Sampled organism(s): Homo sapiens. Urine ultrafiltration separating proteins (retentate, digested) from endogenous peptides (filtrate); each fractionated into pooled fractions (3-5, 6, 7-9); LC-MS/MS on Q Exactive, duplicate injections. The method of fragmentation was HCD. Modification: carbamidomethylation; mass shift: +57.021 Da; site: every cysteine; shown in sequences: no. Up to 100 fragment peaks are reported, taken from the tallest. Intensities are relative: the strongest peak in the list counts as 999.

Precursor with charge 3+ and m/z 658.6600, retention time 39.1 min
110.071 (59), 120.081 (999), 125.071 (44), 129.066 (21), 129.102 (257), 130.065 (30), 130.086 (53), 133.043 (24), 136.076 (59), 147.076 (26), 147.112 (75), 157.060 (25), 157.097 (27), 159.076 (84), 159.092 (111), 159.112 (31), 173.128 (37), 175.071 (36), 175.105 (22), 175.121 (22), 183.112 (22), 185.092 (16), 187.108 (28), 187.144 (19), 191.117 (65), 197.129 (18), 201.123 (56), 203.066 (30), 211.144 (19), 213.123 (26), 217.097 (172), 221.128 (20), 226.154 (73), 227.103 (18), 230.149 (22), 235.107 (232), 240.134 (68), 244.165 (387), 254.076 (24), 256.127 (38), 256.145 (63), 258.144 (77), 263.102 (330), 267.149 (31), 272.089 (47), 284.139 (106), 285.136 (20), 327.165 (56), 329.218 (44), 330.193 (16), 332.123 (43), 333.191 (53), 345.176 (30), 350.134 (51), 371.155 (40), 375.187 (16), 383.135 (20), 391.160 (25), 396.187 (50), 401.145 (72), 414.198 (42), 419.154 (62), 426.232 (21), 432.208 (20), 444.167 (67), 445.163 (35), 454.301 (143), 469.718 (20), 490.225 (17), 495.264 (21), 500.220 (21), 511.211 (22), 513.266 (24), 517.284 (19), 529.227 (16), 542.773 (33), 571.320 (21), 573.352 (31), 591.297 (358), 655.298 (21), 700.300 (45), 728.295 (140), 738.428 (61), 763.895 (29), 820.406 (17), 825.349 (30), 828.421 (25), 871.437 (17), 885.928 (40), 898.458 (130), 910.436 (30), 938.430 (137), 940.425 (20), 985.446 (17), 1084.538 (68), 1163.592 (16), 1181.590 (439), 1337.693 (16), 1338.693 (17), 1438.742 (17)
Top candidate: FDSSVTGVPWCFHPLPK
Probability: 0.99
Close rivals: none close
Modifications: only the fixed ones
Formula: C93H132N22O24S
Explained intensity: 73%
Bond coverage: 9 of 16
Source protein: Trefoil factor 2 (TFF2, Q03403)
Protein positions: 59-75
Taxon: Homo sapiens
Neutral mass: 1972.958 Da
Fragment matches: 147.112 is y(1), 244.165 is y(2), 454.301 is y(4), 738.428 is y(6), 898.458 is y(7), 1084.538 is y(8), 542.773 is y(8)++, 1181.590 is y(9), 591.297 is y(9)++, 263.102 is b(2), 350.134 is b(3), 129.102 is y(1)-H2O, 130.086 is y(1)-NH3, 226.154 is y(2)-H2O, 332.123 is b(3)-H2O, 419.154 is b(4)-H2O, 235.107 is a(2), 147.076 is internal SS-CO, 157.060 is internal SS-H2O, 157.097 is internal GV, 159.076 is internal TG, 159.112 is internal SV-CO, 173.128 is internal VT-CO, 175.071 is internal SS, 183.112 is internal VT-H2O, 187.108 is internal SV, 197.129 is internal VP, 201.123 is internal VT, 203.066 is internal DS, 211.144 is internal PL, 240.134 is internal VTG-H2O, 256.145 is internal PW-CO, 258.144 is internal VTG, 284.139 is internal PW, 285.136 is internal FH, 345.176 is internal SVTG, 375.187 is internal SSVT, 444.167 is internal PWC, 445.163 is internal CFH, 728.295 is internal PWCFH, 825.349 is internal PWCFHP, 110.071 is Imm-H, 120.081 is Imm-F, 133.043 is Imm-C(cam), 159.092 is Imm-W